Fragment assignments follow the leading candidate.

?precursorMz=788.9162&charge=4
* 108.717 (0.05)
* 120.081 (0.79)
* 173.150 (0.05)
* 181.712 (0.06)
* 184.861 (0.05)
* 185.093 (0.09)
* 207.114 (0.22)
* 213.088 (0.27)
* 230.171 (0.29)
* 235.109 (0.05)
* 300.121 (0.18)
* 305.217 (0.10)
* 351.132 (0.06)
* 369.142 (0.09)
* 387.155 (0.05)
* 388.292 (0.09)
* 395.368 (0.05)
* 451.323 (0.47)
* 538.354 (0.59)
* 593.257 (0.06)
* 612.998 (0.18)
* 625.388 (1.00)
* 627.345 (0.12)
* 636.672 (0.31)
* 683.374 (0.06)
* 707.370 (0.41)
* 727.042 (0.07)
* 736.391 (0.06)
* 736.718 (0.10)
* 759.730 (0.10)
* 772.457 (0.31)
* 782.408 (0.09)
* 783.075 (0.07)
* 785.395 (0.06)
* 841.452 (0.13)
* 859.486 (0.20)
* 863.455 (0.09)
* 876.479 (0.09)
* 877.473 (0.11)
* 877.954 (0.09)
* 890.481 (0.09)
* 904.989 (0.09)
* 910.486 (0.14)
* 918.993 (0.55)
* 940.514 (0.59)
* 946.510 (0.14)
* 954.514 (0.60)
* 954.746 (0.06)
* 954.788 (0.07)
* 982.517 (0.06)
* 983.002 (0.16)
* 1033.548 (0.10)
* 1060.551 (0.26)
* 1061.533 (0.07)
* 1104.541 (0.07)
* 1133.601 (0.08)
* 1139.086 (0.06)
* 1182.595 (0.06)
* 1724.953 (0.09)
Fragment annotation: 120.081 imm F, 185.093 internal PD-CO, 207.114 internal SF-CO, 213.088 internal PD, 235.109 internal SF, 300.121 internal PDS, 305.217 whole tag, 387.155 internal AEGE, 451.323 y1, 538.354 y2, 612.998 b13(3+), 625.388 y3, 636.672 b14(3+), 707.370 b16(3+), 772.457 y4, 859.486 y5, 890.481 b12(2+), 910.486 b13-NH3(2+), 918.993 b13(2+), 946.510 y6, 954.514 b14(2+), 1033.548 y7, 1060.551 b16(2+), 1182.595 b19-NH3(2+)
Candidates: {"[TMTpro]-K[TMTpro]AEGEREGEGGAGAPDSSSFSSK[TMTpro]": "90%"}
Molecular formula: C114[13C]21H217N31[15N]6O48; Calculated mass: 3151.6203 Da; Error: +4.9 ppm; Explained intensity: 67%; Protein match: Microtubule-associated protein 1A (Map1a, Q9QYR6); Residues: 1882-1904; Protein's organism: Mus musculus; Measured neutral mass: 3151.636 Da; Residues whose order the peaks leave open: K1-A12, P15-D16

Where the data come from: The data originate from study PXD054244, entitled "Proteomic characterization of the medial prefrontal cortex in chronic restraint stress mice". Taxon: Mus musculus. Recorded for this sample: material: medial prefrontal cortex. Protease used: trypsin. Mass spectrometer: Orbitrap Fusion Lumos.